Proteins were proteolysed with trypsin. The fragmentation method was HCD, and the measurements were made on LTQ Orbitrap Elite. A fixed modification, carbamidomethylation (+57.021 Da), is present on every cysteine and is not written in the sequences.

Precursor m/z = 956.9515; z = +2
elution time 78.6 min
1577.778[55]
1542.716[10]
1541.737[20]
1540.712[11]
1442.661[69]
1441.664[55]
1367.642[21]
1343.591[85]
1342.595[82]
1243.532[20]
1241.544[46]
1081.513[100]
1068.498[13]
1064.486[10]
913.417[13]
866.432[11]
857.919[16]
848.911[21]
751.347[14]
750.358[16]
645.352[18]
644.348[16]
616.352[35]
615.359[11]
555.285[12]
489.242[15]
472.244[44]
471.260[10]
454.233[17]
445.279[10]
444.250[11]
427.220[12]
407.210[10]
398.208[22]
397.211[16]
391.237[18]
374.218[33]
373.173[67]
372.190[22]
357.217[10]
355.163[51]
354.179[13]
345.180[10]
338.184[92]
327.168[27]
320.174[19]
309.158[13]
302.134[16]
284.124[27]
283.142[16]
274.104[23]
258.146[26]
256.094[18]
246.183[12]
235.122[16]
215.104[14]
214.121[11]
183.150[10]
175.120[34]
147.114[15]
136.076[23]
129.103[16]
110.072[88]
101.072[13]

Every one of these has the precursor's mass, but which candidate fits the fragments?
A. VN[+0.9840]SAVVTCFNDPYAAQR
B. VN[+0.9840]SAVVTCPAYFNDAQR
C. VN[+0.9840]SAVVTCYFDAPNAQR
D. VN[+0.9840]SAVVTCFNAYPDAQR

Candidate B: VN[+0.9840]SAVVTCPAYFNDAQR. Counting the matched b and y ions gives 11 for A, 14 for B, 11 for C and 12 for D.

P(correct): 0.98
Annotated peaks: y9 1081.513, y11 13C 1343.591, y11 1342.595, y12 13C 1442.661, b4 373.173, y12 1441.664, b4-H2O 355.163, y10 1241.544, b5 472.244, y1 175.120, y3 374.218, b3-H2O 284.124, int(SAV) 258.146, imm. Y 136.076, int(N[+0.9840]SA) 274.104, int(N[+0.9840]SA-H2O) 256.094, b5-H2O 454.233, b3 302.134, y6 750.358, y4 489.242, b2 215.104, imm. Q 101.072, y7 913.417, a5 444.250, y13 1540.712, y9-NH3 1064.486, a4 345.180, int(SAVV) 357.217